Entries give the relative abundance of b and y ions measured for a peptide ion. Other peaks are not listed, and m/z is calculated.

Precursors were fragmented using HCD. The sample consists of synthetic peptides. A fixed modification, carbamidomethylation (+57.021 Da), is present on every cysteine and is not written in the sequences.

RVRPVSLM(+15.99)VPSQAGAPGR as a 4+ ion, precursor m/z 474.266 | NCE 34
```
> x=165.100 y=12 y3++
> x=175.119 y=16 y1
> x=200.619 y=2 y4++
> x=232.140 y=4 y2
> x=264.648 y=1 y6++
> x=319.188 y=10 b8+++
> x=329.193 y=50 y3
> x=348.219 y=3 b6++
> x=400.230 y=12 y4
> x=404.761 y=44 b7++
> x=412.278 y=1 b3
> x=413.573 y=6 b11+++
> x=420.720 y=3 y9++
> x=457.252 y=92 y5
> x=470.254 y=3 y10++
> x=478.279 y=100 b8++
> x=479.938 y=2 b13+++
> x=527.813 y=99 b9++
> x=528.289 y=100 y6
> x=576.340 y=3 b10++
> x=619.856 y=29 b11++
> x=656.347 y=12 y7
> x=683.885 y=23 b12++
> x=719.403 y=1 b13++
> x=743.379 y=9 y8
> x=747.914 y=5 b14++
> x=840.432 y=4 y9
```

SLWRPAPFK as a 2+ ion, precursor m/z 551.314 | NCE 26
```
> x=147.113 y=61 y1
> x=201.123 y=23 b2
> x=294.181 y=9 y2
> x=356.200 y=10 b6++
> x=391.234 y=41 y3
> x=404.727 y=26 b7++
> x=451.256 y=32 y7++
> x=462.271 y=3 y4
> x=478.261 y=6 b8++
> x=507.798 y=12 y8++
> x=543.304 y=35 b4
> x=559.324 y=26 y5
> x=640.357 y=4 b5
> x=711.394 y=90 b6
> x=715.425 y=15 y6
> x=808.446 y=5 b7
> x=901.504 y=64 y7
> x=955.515 y=100 b8
```

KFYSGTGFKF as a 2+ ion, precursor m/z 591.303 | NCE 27
```
> x=166.086 y=14 y1
> x=276.171 y=29 b2
> x=294.181 y=33 y2
> x=439.234 y=12 b3
> x=441.250 y=4 y3
> x=498.271 y=8 y4
> x=508.764 y=6 b9++
> x=526.266 y=4 b4
> x=583.287 y=24 b5
> x=599.319 y=4 y5
> x=656.340 y=14 y6
> x=684.335 y=6 b6
> x=741.357 y=22 b7
> x=743.372 y=31 y7
> x=888.425 y=100 b8
> x=906.436 y=88 y8
> x=1016.520 y=12 b9
> x=1053.504 y=82 y9
```

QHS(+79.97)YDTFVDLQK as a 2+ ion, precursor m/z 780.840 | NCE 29
```
> x=147.113 y=55 y1
> x=266.125 y=34 b2
> x=275.171 y=47 y2
> x=388.255 y=78 y3
> x=503.282 y=100 y4
> x=602.351 y=40 y5
> x=716.811 y=27 y11++
> x=749.419 y=39 y6
> x=850.467 y=53 y7
> x=965.494 y=59 y8
> x=1128.557 y=37 y9
> x=1295.556 y=47 y10
```

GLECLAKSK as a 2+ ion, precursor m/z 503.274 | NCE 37
```
> x=147.113 y=21 y1
> x=171.113 y=100 b2
> x=234.145 y=66 y2
> x=273.684 y=2 y5++
> x=300.155 y=15 b3
> x=353.699 y=13 y6++
> x=362.240 y=53 y3
> x=418.221 y=10 y7++
> x=433.277 y=78 y4
> x=460.186 y=5 b4
> x=474.763 y=7 y8++
> x=546.361 y=52 y5
> x=573.270 y=2 b5
> x=644.307 y=3 b6
> x=706.392 y=68 y6
> x=835.434 y=60 y7
> x=859.434 y=2 b8
```

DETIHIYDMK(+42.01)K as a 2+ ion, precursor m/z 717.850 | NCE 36
```
> x=147.113 y=32 y1
> x=245.077 y=100 b2
> x=317.218 y=81 y2
> x=346.124 y=67 b3
> x=448.259 y=49 y3
> x=459.209 y=6 b4
> x=488.750 y=47 y7++
> x=545.292 y=5 y8++
> x=563.286 y=29 y4
> x=596.267 y=93 b5
> x=709.352 y=44 b6
> x=726.349 y=84 y5
> x=839.433 y=52 y6
> x=872.415 y=9 b7
> x=976.492 y=58 y7
> x=987.442 y=38 b8
> x=1089.576 y=7 y8
> x=1118.482 y=9 b9
> x=1190.624 y=4 y9
```

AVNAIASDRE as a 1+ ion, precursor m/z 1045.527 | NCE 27
```
> x=285.156 y=8 b3
> x=304.162 y=100 y2
> x=356.193 y=41 b4
> x=419.188 y=4 y3
> x=469.277 y=18 b5
> x=506.221 y=4 y4
> x=540.314 y=12 b6
> x=577.258 y=6 y5
> x=627.346 y=3 b7
> x=690.342 y=3 y6
> x=742.373 y=2 b8
> x=761.379 y=5 y7
> x=875.422 y=2 y8
> x=898.474 y=19 b9
```

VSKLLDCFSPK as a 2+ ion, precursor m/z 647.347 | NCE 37
```
> x=147.113 y=21 y1
> x=187.108 y=11 b2
> x=244.166 y=100 y2
> x=315.203 y=12 b3
> x=331.198 y=51 y3
> x=428.287 y=31 b4
> x=478.266 y=11 y4
> x=541.371 y=4 b5
> x=554.297 y=14 y9++
> x=597.813 y=8 y10++
> x=638.297 y=42 y5
> x=656.398 y=2 b6
> x=753.324 y=45 y6
> x=816.428 y=1 b7
> x=866.408 y=79 y7
> x=979.492 y=69 y8
> x=1107.587 y=9 y9
> x=1194.619 y=6 y10
```

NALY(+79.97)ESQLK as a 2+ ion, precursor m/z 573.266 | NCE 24
```
> x=147.113 y=17 y1
> x=186.087 y=45 b2
> x=260.197 y=10 y2
> x=299.171 y=30 b3
> x=388.255 y=2 y3
> x=475.287 y=12 y4
> x=480.726 y=56 y7++
> x=516.244 y=31 y8++
> x=542.201 y=16 b4
> x=604.330 y=22 y5
> x=671.244 y=2 b5
> x=847.360 y=100 y6
> x=886.334 y=2 b7
> x=960.444 y=83 y7
> x=999.418 y=2 b8
```

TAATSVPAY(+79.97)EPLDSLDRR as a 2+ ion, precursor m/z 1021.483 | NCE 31
```
> x=173.092 y=6 b2
> x=175.119 y=26 y1
> x=244.129 y=7 b3
> x=331.220 y=37 y2
> x=345.177 y=6 b4
> x=432.209 y=6 b5
> x=646.363 y=30 y5
> x=756.348 y=100 y12++
> x=805.882 y=21 y13++
> x=849.398 y=9 y14++
> x=899.922 y=8 y15++
> x=935.441 y=9 y16++
> x=971.527 y=8 y8
> x=1511.689 y=57 y12
```

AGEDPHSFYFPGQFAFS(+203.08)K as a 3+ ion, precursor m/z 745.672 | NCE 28
```
> x=129.066 y=6 b2
> x=147.113 y=14 y1
> x=219.116 y=4 y2++
> x=258.108 y=6 b3
> x=373.135 y=23 b4
> x=470.188 y=7 b5
> x=502.709 y=4 b9++
> x=542.769 y=2 y8++
> x=576.243 y=1 b10++
> x=607.247 y=50 b6
> x=624.770 y=2 b11++
> x=653.280 y=1 b12++
> x=655.330 y=2 y4
> x=694.279 y=42 b7
> x=717.310 y=15 b13++
> x=790.844 y=13 b14++
> x=802.398 y=2 y5
> x=826.362 y=14 b15++
> x=841.348 y=49 b8
> x=899.897 y=5 b16++
> x=1004.411 y=71 b9
> x=1084.531 y=10 y8
> x=1151.479 y=100 b10
> x=1248.532 y=2 b11
> x=1305.553 y=5 b12
> x=1433.612 y=10 b13
> x=1580.680 y=6 b14
> x=1651.718 y=9 b15
> x=1798.786 y=5 b16
```

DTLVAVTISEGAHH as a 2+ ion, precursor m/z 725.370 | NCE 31
```
> x=156.077 y=34 y1
> x=217.082 y=26 b2
> x=293.136 y=17 y2
> x=330.166 y=90 b3
> x=364.173 y=4 y3
> x=421.194 y=19 y4
> x=426.204 y=3 y8++
> x=429.234 y=49 b4
> x=475.738 y=3 y9++
> x=500.271 y=50 b5
> x=511.257 y=5 y10++
> x=550.237 y=12 y5
> x=560.791 y=6 y11++
> x=599.340 y=11 b6
> x=637.269 y=50 y6
> x=700.388 y=4 b7
> x=750.353 y=30 y7
> x=851.401 y=90 y8
> x=950.469 y=60 y9
> x=1021.506 y=100 y10
> x=1120.575 y=24 y11
> x=1294.664 y=3 b13
```